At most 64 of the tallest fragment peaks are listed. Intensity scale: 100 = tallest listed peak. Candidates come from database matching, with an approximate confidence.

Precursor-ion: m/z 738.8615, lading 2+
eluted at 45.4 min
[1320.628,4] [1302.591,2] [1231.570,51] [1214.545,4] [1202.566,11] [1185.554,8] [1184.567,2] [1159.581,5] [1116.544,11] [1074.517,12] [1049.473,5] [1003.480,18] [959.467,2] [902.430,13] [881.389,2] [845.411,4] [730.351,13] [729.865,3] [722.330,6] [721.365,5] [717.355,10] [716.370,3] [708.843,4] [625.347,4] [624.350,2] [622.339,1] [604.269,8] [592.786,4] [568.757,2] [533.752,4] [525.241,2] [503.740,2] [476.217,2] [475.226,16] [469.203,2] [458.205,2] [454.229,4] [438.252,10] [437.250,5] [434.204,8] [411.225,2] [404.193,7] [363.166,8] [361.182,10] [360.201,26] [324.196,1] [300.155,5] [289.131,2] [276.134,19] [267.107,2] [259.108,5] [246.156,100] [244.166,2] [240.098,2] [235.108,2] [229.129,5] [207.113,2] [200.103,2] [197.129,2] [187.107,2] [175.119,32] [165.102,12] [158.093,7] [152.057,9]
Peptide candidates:
#1 [-17.0265]-QLVSPAHERDDAR - 99%
Modified residues: cyclisation to pyroglutamate on the N-terminus
Calculated monoisotopic mass: 1475.7117 Da
Error: -2.2 ppm
Matched intensity: 51%
Bond coverage: 8 of 12
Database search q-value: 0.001
From protein: Elongation factor G (SPO3533, Q5LMN0)
Protein's organism: Ruegeria pomeroyi
Neutral mass: 1475.708 Da
Peak assignments:
y1	175.119
y2	246.156
y3	361.182
y4	476.217
y9^2+	533.752
b3	324.196
b4	411.225
b7	716.370
b8	845.411
b10	1116.544
b11	1231.570
b12	1302.591
y1-NH3	158.093
y2-NH3	229.129
y4-H2O	458.205
y7-NH3	881.389
y9-NH3	1049.473
y9-NH3^2+	525.241
y10-NH3^2+	568.757
b2-H2O	207.113
b11-NH3	1214.545
a2	197.129
p-H2O^2+	729.865
p-NH3^2+	730.351
int(VS)	187.107
int(HE)	267.107

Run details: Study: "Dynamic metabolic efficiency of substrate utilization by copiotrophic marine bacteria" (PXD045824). The study's record names Alteromonas macleodii and Ruegeria pomeroyi DSS-3. The sample: strain: DSS-3; material: cells; medium: glucose + acetate. The digestion used trypsin. The mass spectrometer used for acquisition was Orbitrap Fusion.